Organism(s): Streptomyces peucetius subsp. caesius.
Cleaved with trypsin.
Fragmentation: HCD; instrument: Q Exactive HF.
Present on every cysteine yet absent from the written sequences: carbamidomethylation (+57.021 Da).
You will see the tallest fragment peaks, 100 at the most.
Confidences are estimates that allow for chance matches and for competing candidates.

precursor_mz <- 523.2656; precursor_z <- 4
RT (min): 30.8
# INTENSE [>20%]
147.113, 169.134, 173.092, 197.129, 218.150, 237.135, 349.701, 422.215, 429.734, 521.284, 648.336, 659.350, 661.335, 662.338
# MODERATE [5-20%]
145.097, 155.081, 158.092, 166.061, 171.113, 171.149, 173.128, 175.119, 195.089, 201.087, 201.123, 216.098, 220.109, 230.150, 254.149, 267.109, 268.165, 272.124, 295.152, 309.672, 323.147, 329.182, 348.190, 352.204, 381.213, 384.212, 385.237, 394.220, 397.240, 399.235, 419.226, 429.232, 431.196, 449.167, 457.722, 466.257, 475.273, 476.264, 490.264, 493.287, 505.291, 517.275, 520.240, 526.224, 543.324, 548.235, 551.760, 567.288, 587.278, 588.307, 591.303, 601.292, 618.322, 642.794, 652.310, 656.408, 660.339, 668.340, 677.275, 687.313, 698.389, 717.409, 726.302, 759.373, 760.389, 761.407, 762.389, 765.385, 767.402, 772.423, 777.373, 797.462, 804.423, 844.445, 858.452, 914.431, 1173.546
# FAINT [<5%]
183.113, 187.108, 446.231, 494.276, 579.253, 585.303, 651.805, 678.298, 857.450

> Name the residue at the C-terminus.
K (lysine).

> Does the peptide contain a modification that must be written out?
No modification to report.

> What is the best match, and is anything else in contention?
VHGGAVPVAEASTHEPGFEAK
Posterior probability: 99%

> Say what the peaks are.
147.113 [y1+], 201.123 [y2-NH3+], 218.150 [y2+], 237.135 [b2+], 268.165 [int. AVP], 272.124 [int. AEA], 309.672 [b7++], 323.147 [int. HGGA], 329.182 [y3-H2O+], 394.220 [a5+], 422.215 [b5+], 431.196 [int. EPGF], 457.722 [y8++], 493.287 [a6+], 521.284 [b6+], 551.760 [y10++], 587.278 [y11++], 642.794 [y12-H2O++], 648.336 [y6+], 651.805 [y12++], 652.310 [y12++ iso1], 687.313 [y13++], 717.409 [b8+], 759.373 [y7-H2O+], 777.373 [y7+], 914.431 [y8+], 1173.546 [y11+]